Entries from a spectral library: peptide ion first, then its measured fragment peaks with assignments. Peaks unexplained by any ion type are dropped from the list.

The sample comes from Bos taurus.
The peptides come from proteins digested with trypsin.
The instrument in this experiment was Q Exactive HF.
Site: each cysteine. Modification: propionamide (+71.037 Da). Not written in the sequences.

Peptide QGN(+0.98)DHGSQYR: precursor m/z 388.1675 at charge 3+
* 84.045 -> 1.00 = immonium Q-NH3
* 88.040 -> 0.04 = immonium D
* 101.071 -> 0.21 = a1
* 110.071 -> 0.61 = immonium H
* 136.076 -> 0.10 = immonium Y
* 158.092 -> 0.09 = a2
* 169.061 -> 0.34 = b2-NH3
* 175.119 -> 0.24 = y1
* 253.094 -> 0.14 = int. DH
* 268.099 -> 0.18 = b5-H2O++
* 268.594 -> 0.08 = b5-NH3++
* 283.103 -> 0.10 = b3-H2O
* 284.086 -> 0.04 = b3-NH3
* 296.609 -> 0.07 = b6-H2O++
* 297.104 -> 0.04 = b6-NH3++
* 326.475 -> 0.05 = y8+++
* 338.181 -> 0.29 = y2
* 340.124 -> 0.07 = b7-H2O++
* 365.669 -> 0.09 = y6-NH3++
* 368.120 -> 0.04 = int. N(+0.98)DH
* 374.180 -> 0.51 = y6++
* 382.163 -> 0.35 = parent-H2O+++
* 397.144 -> 0.06 = int. DHGS
* 398.132 -> 0.21 = b4-H2O
* 422.688 -> 0.12 = y7-H2O++
* 423.182 -> 0.11 = y7-NH3++
* 425.140 -> 0.08 = int. GN(+0.98)DH
* 431.694 -> 0.44 = y7++
* 449.212 -> 0.09 = y3-NH3
* 466.235 -> 0.14 = y3
* 480.200 -> 0.13 = y8-H2O++
* 480.693 -> 0.16 = y8-NH3++
* 489.205 -> 0.35 = y8++
* 508.712 -> 0.11 = y9-H2O++
* 509.210 -> 0.15 = y9-NH3++
* 517.719 -> 0.31 = y9++
* 536.169 -> 0.05 = b5-NH3
* 553.271 -> 0.23 = y4
* 610.294 -> 0.81 = y5
* 680.221 -> 0.05 = b7-NH3
* 697.258 -> 0.04 = b7
* 747.354 -> 0.04 = y6
Estimated confidence: firm, 99%